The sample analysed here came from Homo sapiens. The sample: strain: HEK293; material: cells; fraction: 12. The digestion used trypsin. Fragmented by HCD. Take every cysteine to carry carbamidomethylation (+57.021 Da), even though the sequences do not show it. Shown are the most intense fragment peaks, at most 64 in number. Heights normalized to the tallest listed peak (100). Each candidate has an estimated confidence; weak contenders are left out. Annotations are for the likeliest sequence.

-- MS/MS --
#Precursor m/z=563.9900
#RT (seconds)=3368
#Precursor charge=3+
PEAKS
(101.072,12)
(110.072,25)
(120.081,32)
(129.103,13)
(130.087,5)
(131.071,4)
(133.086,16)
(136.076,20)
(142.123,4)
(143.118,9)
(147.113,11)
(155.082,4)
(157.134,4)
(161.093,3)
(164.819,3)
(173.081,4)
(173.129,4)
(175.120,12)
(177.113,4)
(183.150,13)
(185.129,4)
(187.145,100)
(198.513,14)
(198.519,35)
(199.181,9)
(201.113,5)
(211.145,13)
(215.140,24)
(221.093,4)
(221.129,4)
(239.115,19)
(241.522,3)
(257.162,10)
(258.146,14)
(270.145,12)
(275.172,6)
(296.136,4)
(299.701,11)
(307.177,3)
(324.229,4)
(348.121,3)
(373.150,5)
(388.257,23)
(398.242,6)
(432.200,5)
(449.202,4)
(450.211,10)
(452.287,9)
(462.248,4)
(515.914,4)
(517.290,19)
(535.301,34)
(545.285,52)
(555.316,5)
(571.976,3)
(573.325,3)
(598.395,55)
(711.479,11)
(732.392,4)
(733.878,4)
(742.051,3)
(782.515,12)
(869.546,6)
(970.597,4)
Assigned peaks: 147.11 y1+ +K, 275.17 y2+ +Q, 388.26 y3+ +I, 598.40 y5+ +PI, 299.70 y5++, 711.48 y6+ +L, 782.52 y7+ +A, 869.55 y8+ +S, 970.60 y9+ +T, 215.14 b2+ +TI, 573.33 b6+, 129.10 y1-H2O+, 130.09 y1-NH3+, 257.16 y2-H2O+, 258.15 y2-NH3+, 555.32 b6-H2O+, 187.15 a2+, 324.23 LPI internal, 452.29 PIIQ internal, 101.07 Imm-Q
Proposed peptides:
#1 TITSVAM[Oxidation]TSALPIIQK | 0.99
Modified residues: oxidation on M7 | Elemental formula: C74H132N18O24S | Share of listed intensity explained: 43% | Backbone bonds with an ion: 10 of 15 | Taxon: Homo sapiens